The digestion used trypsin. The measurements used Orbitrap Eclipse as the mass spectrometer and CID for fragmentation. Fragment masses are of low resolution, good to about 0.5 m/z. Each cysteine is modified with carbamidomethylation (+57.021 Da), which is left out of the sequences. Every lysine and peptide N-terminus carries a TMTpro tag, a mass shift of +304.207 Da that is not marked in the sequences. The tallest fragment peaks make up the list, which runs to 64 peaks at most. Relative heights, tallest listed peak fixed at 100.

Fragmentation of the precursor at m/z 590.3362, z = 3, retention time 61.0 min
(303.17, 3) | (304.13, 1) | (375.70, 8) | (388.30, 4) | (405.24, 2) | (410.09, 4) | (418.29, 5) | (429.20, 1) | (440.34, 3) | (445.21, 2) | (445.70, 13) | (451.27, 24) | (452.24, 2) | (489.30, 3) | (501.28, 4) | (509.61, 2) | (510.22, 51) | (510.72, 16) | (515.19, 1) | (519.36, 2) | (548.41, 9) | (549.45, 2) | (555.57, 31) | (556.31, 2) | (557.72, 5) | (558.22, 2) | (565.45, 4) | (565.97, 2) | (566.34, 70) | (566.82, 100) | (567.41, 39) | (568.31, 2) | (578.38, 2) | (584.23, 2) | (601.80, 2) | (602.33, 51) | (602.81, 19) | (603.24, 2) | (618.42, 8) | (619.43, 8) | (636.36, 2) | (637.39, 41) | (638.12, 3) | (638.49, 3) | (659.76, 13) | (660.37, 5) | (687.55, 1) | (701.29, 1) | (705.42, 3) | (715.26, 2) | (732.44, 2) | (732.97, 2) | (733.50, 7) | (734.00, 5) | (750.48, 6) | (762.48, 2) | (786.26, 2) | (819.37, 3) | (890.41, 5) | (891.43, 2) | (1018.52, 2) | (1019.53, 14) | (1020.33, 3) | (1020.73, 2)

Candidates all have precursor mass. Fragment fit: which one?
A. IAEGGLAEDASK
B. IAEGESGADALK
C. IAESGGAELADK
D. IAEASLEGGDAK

C. b and y ions matched: 6 for A, 8 for B, 14 for C and 7 for D.

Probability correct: 0.99
Identified fragments:
* 566.82 = b9(2+)
* 566.34 = y2
* 602.33 = b10(2+)
* 510.22 = b8(2+)
* 637.39 = y3
* 451.27 = y1
* 1019.53 = b8
* 659.76 = b11(2+)
* 445.70 = b7(2+)
* 548.41 = y2-H2O
* 618.42 = b3
* 375.70 = y4(2+)
* 733.50 = y4-NH3
* 750.48 = y4
* 890.41 = b7
* 418.29 = b1
* 501.28 = b8-H2O(2+)
* 489.30 = b2
* 819.37 = b6
* 705.42 = b4
* 440.34 = y5(2+)
* 732.44 = y4-H2O
* 762.48 = b5
* 549.45 = y2-H2O+i
* 452.24 = y1+i
* 891.43 = b7+i